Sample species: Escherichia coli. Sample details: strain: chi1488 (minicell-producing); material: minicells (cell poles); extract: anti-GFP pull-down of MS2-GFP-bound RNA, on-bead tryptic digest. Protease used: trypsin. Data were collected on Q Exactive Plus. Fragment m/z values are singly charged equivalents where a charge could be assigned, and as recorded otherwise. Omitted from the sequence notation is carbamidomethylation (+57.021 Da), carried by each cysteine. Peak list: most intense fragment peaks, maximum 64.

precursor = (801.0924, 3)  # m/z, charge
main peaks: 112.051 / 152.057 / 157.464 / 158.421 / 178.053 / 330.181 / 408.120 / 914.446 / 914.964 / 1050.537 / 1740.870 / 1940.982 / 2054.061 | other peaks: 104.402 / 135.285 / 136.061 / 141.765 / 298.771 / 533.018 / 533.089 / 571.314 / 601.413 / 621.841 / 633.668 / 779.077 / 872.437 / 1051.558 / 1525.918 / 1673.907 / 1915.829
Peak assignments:
- y14, 1740.870
- y15++, 914.446
- y16, 1940.982
- y17, 2054.061
- b3-H2O, 330.181
- y8, 1050.537
Top hit: FTVLISPHVNKDARDQYEIR - probable, 90%
Chemical formula: C107H169N31O32 | Monoisotopic mass: 2400.2550 Da | Precursor error: +0.2 ppm | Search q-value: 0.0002 | From protein: Small ribosomal subunit protein uS10 (rpsJ, P0A7R7) | Position in protein: 49-68 | Order not shown by the fragments: F1-V3, P7-D12, A13-R20